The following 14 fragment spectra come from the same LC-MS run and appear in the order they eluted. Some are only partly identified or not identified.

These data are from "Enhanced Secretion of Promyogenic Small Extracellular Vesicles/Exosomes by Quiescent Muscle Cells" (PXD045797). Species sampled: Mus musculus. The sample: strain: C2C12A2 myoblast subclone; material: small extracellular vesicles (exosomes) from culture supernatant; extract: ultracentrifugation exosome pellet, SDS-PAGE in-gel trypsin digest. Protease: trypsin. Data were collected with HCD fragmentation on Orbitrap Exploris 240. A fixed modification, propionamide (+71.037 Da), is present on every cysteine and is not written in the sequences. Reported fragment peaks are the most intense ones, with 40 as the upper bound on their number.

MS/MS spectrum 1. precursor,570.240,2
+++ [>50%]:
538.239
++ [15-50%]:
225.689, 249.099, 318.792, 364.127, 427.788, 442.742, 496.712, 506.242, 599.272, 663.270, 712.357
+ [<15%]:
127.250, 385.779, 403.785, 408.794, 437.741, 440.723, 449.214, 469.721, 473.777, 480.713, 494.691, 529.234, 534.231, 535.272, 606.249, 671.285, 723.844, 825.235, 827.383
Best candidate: (-17.03)-QHDLGHM(+15.99)M(+15.99)R 99%
Peak labels: 249.099 b2; 364.127 b3; 534.231 b5; 538.239 precursor-CH4SO^2+; 599.272 y5-CH4SO; 606.249 y4; 663.270 y5; 671.285 b6; 712.357 y6-CH4SO; 827.383 y7-CH4SO

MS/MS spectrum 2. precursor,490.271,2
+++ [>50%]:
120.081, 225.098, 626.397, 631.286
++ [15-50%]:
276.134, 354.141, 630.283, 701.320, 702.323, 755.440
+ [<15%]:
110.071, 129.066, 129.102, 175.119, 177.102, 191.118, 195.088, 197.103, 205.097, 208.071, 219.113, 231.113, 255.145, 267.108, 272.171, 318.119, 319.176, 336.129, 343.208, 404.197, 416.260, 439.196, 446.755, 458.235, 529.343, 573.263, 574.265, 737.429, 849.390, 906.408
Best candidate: SHEPLALGR 99%
Peak labels: 110.071 Imm-H; 175.119 y1; 197.103 a2; 225.098 b2; 336.129 b3-H2O; 354.141 b3; 416.260 y4; 446.755 y8^2+; 529.343 y5; 626.397 y6; 737.429 y7-H2O; 755.440 y7

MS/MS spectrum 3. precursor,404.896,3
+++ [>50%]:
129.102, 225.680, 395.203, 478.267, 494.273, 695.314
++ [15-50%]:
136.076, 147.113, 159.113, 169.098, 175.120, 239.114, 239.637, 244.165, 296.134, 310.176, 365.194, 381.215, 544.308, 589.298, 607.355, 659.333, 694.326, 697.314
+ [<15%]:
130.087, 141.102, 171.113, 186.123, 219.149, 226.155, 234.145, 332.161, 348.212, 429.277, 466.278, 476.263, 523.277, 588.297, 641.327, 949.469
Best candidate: THGVVIQPAYK 99%
Peak labels: 129.102 y1-H2O; 130.087 y1-NH3; 136.076 Imm-Y; 141.102 int PA-CO; 147.113 y1; 169.098 int PA; 239.114 b2; 239.637 y4^2+; 296.134 b3; 310.176 y2; 332.161 int PAY; 381.215 y3; 395.203 b4; 466.278 a5; 476.263 b5-H2O; 478.267 y4; 494.273 b5; 589.298 y5-NH3; 607.355 b6

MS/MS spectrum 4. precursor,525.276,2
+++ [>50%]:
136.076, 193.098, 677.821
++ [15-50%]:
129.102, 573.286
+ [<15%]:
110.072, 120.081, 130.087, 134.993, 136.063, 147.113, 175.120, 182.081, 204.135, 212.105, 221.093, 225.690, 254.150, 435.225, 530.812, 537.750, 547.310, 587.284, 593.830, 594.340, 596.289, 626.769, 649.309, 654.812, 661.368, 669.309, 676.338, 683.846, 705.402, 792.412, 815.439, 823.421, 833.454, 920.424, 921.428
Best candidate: KEMPNVFGK 90%
Peak labels: 120.081 Imm-F; 129.102 y1-H2O; 130.087 y1-NH3; 147.113 y1; 204.135 y2; 661.368 y6; 792.412 y7

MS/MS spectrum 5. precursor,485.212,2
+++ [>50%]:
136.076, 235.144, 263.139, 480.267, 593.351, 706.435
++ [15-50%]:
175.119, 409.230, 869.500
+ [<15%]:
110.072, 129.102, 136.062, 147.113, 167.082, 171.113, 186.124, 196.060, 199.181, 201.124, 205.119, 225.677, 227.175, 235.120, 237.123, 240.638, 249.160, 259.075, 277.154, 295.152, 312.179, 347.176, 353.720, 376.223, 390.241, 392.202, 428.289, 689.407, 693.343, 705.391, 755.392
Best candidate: EM(+15.99)PNMFGK 90%
Peak labels: 129.102 y1-H2O; 147.113 y1; 186.124 y2-H2O; 259.075 b2-H2O; 347.176 y6^2+; 693.343 y6

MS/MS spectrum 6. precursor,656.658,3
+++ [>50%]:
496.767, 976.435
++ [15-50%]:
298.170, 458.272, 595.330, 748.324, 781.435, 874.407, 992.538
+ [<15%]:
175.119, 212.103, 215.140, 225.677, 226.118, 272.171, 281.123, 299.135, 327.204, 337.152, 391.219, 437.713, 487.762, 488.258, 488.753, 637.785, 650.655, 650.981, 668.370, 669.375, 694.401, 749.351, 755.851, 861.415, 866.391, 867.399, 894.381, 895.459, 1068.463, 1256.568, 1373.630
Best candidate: FRAEEDIDPNSVHSVPR 99%
Peak labels: 175.119 y1; 212.103 int PN; 272.171 y2; 281.123 int PNS-H2O; 298.170 y5^2+; 299.135 int PNS; 391.219 y7^2+; 458.272 y4; 487.762 y9-H2O^2+; 488.258 y9-NH3^2+; 496.767 y9^2+; 595.330 y5; 637.785 b11^2+; 650.655 precursor-H2O^3+; 650.981 precursor-NH3^3+; 694.401 y6; 748.324 b6; 755.851 b13^2+; 781.435 y7; 861.415 b7; 976.435 b8; 992.538 y9; 1373.630 b12

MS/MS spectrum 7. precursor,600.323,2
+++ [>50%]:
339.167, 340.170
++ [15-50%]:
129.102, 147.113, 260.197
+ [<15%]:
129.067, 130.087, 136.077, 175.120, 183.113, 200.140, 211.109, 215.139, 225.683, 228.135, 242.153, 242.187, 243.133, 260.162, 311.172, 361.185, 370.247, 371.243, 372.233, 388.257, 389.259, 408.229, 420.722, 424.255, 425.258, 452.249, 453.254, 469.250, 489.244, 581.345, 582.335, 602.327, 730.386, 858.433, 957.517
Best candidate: LEVQQLQADR 90%
Peak labels: 175.120 y1; 215.139 a2; 243.133 b2; 361.185 y3; 420.722 y7-H2O^2+; 452.249 b4-H2O; 489.244 y4; 602.327 y5; 730.386 y6; 957.517 y8

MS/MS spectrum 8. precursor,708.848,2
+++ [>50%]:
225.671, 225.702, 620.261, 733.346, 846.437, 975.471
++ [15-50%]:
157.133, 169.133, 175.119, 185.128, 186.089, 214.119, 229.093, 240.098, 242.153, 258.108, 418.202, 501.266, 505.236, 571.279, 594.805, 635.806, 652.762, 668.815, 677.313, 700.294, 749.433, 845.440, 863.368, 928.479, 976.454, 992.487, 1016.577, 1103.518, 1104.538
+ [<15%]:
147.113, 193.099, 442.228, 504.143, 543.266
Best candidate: LAEQELLDSNER 90%
Peak labels: 157.133 a2; 175.119 y1; 185.128 b2; 240.098 int EQ-H2O; 258.108 int EQ; 418.202 y3; 442.228 b4; 505.236 y4; 543.266 y9-H2O^2+; 571.279 b5; 620.261 y5; 733.346 y6; 846.437 y7; 975.471 y8; 1103.518 y9

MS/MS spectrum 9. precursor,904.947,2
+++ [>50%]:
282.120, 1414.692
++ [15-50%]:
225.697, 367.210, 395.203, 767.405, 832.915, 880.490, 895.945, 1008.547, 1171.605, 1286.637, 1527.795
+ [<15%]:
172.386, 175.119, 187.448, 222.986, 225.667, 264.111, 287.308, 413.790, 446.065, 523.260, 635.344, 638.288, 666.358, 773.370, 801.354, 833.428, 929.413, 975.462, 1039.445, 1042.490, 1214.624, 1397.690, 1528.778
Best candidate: SGHIQDYQITASSVFR 99%
Peak labels: 175.119 y1; 264.111 b3-H2O; 282.120 b3; 367.210 a4; 395.203 b4; 523.260 b5; 638.288 b6; 666.358 y6; 767.405 y7; 801.354 b7; 832.915 y14^2+; 880.490 y8; 895.945 precursor-H2O^2+; 929.413 b8; 1008.547 y9; 1042.490 b9; 1171.605 y10; 1286.637 y11; 1414.692 y12; 1527.795 y13

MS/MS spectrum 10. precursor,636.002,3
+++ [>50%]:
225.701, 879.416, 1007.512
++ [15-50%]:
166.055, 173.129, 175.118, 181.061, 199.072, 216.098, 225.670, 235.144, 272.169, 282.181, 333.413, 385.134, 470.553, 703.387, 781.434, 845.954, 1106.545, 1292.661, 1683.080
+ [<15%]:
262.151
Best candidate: TNEGVLSVVKPLDYESR 99%
Peak labels: 175.118 y1; 199.072 b2-NH3; 216.098 b2; 262.151 y2; 385.134 b4-NH3; 703.387 y12^2+; 781.434 y14^2+; 845.954 y15^2+; 879.416 y7; 1007.512 y8; 1292.661 y11

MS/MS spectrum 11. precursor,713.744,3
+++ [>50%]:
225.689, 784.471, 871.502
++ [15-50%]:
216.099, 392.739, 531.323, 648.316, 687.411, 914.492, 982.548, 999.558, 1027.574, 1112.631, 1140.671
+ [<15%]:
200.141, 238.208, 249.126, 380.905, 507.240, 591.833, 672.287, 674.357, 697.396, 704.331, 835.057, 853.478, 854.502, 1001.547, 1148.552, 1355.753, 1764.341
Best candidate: AKELTGSNLLLQSPGVLTAAR 90%
Peak labels: 200.141 b2; 216.099 int QS; 392.739 y8^2+; 531.323 y5; 687.411 y7; 784.471 y8; 853.478 y9-H2O; 871.502 y9; 914.492 b9; 982.548 y10-NH3; 999.558 y10; 1027.574 b10; 1112.631 y11; 1140.671 b11; 1355.753 b13

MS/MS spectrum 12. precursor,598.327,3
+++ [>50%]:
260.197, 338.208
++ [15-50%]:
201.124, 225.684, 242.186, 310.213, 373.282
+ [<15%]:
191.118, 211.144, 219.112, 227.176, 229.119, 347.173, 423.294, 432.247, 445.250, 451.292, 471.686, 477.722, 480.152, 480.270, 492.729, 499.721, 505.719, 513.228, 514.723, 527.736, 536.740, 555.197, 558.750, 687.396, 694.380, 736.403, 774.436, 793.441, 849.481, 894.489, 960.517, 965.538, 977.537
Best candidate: unidentified

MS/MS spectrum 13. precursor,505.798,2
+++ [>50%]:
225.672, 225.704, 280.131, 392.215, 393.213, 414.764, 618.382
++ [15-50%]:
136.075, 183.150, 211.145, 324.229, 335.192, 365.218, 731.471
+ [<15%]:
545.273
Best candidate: (-17.03)-QAPLLIGSTK 99%
Peak labels: 183.150 int PL-CO; 211.145 int PL; 280.131 b3; 324.229 int PLL; 335.192 y3; 365.218 a4; 392.215 y4; 393.213 b4; 414.764 y8^2+; 618.382 y6; 731.471 y7

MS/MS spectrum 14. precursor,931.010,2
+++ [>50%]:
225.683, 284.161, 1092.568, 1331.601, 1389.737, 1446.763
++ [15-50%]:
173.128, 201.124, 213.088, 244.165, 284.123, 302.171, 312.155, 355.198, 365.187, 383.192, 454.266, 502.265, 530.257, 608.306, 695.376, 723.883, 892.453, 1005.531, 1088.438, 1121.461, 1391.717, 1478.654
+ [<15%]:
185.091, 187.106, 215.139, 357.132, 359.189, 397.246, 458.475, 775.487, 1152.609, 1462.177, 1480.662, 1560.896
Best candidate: SLTLGPSLSLGNISGVSMK 99%
Peak labels: 173.128 a2; 185.091 int PS; 187.106 int VS; 201.124 b2; 215.139 int LT; 284.161 b3-H2O; 302.171 b3; 355.198 int LGPS; 365.187 y3; 397.246 b4-H2O; 454.266 b5-H2O; 608.306 y6; 695.376 y14^2+; 723.883 y15^2+; 892.453 y9; 1005.531 y10; 1092.568 y11; 1389.737 y14; 1446.763 y15